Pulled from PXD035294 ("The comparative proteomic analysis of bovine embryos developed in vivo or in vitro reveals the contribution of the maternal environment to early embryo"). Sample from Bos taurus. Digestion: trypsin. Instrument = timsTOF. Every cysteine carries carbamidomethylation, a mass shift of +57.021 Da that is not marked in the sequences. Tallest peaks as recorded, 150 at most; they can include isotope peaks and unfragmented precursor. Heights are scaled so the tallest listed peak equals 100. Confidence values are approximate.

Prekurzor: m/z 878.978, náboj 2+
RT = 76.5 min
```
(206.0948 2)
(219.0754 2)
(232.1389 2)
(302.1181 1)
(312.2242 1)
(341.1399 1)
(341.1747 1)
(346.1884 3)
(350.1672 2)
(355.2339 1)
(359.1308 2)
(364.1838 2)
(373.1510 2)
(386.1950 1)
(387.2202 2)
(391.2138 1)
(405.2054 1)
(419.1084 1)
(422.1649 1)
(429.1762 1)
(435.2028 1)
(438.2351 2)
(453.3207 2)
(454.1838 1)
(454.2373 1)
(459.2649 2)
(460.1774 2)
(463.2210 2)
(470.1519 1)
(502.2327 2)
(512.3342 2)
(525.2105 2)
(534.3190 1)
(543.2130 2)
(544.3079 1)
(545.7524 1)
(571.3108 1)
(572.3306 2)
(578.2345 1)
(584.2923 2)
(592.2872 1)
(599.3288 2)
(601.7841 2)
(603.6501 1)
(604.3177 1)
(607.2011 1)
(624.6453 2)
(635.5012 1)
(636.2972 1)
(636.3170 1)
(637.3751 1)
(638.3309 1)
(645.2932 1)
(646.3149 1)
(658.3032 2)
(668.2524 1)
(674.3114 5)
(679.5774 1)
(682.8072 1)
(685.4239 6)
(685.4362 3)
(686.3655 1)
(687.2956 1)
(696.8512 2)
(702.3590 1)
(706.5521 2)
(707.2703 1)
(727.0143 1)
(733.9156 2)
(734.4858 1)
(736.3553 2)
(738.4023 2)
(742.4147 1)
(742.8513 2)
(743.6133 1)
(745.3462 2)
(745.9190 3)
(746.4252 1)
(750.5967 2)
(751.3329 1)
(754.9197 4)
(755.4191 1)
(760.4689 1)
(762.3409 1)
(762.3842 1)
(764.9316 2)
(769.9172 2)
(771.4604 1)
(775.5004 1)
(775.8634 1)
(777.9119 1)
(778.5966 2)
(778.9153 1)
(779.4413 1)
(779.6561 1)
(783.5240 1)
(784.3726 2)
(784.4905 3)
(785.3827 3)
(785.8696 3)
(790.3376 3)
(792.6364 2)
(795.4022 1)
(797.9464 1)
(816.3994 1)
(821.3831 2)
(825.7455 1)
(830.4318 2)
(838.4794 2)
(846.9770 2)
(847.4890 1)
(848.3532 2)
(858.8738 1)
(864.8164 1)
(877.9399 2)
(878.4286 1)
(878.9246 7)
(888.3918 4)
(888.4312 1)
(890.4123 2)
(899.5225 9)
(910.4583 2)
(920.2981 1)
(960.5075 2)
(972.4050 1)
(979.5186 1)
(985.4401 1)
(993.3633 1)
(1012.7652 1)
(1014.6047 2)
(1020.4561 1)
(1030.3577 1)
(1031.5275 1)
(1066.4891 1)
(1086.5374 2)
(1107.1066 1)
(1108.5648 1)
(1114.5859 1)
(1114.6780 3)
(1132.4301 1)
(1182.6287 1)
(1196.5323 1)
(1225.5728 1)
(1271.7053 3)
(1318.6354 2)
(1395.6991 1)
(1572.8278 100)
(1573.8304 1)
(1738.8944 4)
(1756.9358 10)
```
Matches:
  ALPGM(ox)GTTIDVILINGR (confident, 99%)
Modifications: oxidation on M5
Chemical formula: C76H133N21O24S
Theoretical neutral mass: 1755.9553 Da
Intensity explained: 36%
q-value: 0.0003
Protein: Eukaryotic translation initiation factor 5B (EIF5B, F1N6Y7)
Location: 864-880
Order not shown by the fragments: A1-L2, G4-M5, G6-T8, G16-R17
Assignments:
m/z 232.14: y2
m/z 346.19: y3
m/z 459.26: y4
m/z 685.44: y6
m/z 738.40: y14^2
m/z 745.35: b8
m/z 777.91: y15-H2O^2
m/z 784.49: y7
m/z 846.98: precursor-CH4SO^2
m/z 899.52: y8
m/z 1271.71: y12
m/z 1572.83: y15
m/z 1573.83: y15+i